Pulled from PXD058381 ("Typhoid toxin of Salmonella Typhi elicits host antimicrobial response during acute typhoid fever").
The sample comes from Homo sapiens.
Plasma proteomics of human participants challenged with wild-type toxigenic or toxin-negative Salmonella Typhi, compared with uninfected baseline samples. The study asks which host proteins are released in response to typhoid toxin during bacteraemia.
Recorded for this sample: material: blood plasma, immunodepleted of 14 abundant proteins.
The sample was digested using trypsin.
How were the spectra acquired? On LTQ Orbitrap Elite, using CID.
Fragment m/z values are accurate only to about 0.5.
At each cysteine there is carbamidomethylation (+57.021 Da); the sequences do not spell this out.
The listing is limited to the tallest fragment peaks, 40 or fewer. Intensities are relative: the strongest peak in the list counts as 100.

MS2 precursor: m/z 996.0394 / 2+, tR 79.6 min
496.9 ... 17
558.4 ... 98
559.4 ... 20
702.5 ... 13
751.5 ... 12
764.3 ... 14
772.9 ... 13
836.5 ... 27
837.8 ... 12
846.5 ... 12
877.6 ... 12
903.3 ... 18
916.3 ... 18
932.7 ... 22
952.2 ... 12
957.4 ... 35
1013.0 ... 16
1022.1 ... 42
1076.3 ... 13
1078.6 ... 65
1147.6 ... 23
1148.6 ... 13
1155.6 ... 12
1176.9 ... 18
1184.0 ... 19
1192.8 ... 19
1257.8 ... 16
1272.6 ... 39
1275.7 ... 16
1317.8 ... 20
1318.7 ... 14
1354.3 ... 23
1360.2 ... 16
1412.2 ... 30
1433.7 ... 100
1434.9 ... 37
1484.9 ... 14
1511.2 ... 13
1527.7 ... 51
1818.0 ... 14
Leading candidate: VTVFPIGIGDRYDAAQLR
Chance of being right: 90%
PTMs: none
Monoisotopic mass: 1990.0636 Da
Mass error: +0.3 ppm
Intensity explained: 43%
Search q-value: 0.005
Protein match: von Willebrand factor (VWF, P04275)
Species: Homo sapiens
Observed mass: 1990.064 Da
Order not fixed by the main ion series: V1-V3, P5-R11, Y12-D13, A14-R18
Ion assignments: 558.4 y5, 559.4 y5 13C, 772.9 y14 2+, 836.5 y7, 846.5 y15 2+, 1147.6 y10-NH3, 1148.6 y10-NH3 13C, 1155.6 b11, 1317.8 y12-NH3, 1433.7 b13, 1434.9 b13 13C, 1527.7 y14-NH3